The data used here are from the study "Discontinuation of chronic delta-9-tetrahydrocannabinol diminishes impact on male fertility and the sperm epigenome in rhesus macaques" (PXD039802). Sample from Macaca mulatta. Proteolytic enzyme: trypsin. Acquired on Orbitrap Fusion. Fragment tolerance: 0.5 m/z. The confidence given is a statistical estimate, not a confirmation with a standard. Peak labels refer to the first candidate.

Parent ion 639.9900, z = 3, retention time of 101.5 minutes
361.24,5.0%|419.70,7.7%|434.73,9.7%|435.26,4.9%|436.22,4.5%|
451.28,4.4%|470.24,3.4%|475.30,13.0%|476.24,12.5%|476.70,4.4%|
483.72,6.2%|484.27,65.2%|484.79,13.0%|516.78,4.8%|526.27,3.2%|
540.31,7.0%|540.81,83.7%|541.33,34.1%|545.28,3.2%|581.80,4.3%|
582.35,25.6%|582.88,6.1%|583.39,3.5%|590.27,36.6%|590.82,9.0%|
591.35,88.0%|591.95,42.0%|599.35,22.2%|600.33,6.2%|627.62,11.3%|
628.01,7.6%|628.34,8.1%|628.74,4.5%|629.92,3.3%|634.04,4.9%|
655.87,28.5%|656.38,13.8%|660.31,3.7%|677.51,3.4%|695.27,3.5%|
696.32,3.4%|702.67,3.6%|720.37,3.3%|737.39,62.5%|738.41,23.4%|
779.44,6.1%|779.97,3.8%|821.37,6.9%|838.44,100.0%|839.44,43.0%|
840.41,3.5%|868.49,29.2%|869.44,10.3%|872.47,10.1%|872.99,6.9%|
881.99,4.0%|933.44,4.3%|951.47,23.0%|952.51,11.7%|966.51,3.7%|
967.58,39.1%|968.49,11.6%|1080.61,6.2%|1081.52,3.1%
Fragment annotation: 838.44 (y6) | 591.35 (b8²⁺) | 540.81 (b7²⁺) | 484.27 (b6²⁺) | 737.39 (y5) | 839.44 (y6 13C) | 967.58 (b6) | 590.27 (y4) | 868.49 (b5) | 655.87 (b9-H2O²⁺) | 582.35 (b8-H2O²⁺ or b2-NH3) | 738.41 (y5 13C) | 951.47 (y7) | 599.35 (b2) | 475.30 (y3) | 952.51 (y7 13C) | 968.49 (b6 13C) | 869.44 (b5 13C) | 872.47 (b12²⁺) | 434.73 (b5²⁺) | 419.70 (y6²⁺) | 821.37 (y6-NH3) | 1080.61 (b7) | 600.33 (b2 13C) | 779.44 (b11²⁺) | 361.24 (y2) | 660.31 (y11²⁺) | 720.37 (y5-NH3) | 1081.52 (b7 13C)
Suggested sequence: [+304.2071]-MYPGDVITFDNWR (near certain)
Cleavages seen: 9 of 12; Observed mass: 1916.948 Da; Stretches of unproven order: M1-Y2, P3-D5